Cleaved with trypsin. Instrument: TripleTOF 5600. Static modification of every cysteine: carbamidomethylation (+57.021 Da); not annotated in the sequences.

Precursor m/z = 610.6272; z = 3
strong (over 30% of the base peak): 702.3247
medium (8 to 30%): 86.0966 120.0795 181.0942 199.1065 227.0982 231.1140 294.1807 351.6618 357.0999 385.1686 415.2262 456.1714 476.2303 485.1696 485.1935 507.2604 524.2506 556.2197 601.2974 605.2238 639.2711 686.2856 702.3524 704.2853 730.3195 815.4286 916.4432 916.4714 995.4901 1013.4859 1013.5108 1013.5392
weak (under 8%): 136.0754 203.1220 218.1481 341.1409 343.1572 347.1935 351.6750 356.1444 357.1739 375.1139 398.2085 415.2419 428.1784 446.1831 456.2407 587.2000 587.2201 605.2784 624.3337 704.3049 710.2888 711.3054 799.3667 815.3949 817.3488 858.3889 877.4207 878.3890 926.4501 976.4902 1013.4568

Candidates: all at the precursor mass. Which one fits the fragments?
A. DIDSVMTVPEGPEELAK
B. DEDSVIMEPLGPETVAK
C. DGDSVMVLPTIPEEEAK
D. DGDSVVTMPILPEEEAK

It's C: DGDSVMVLPTIPEEEAK.

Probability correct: 99%
Fragment annotation: 702.3247 (y6), 1013.5108 (y9), 86.0966 (L/I immonium), 456.1714 (b5-18), 605.2238 (b6), 704.2853 (b7), 357.0999 (b4-18), 199.1065 (PT internal), 231.1140 (VM internal), 995.4901 (y9-18), 686.2856 (b7-18), 476.2303 (y4), 815.4286 (y7), 507.2604 (y9^2), 916.4714 (y8), 218.1481 (y2), 203.1220 (VM-28 internal), 375.1139 (b4), 351.6750 (y6^2), 343.1572 (y6-17^2), 356.1444 (PEE internal), 347.1935 (y3), 799.3667 (b8-18), 605.2784 (y5), 587.2201 (b6-18)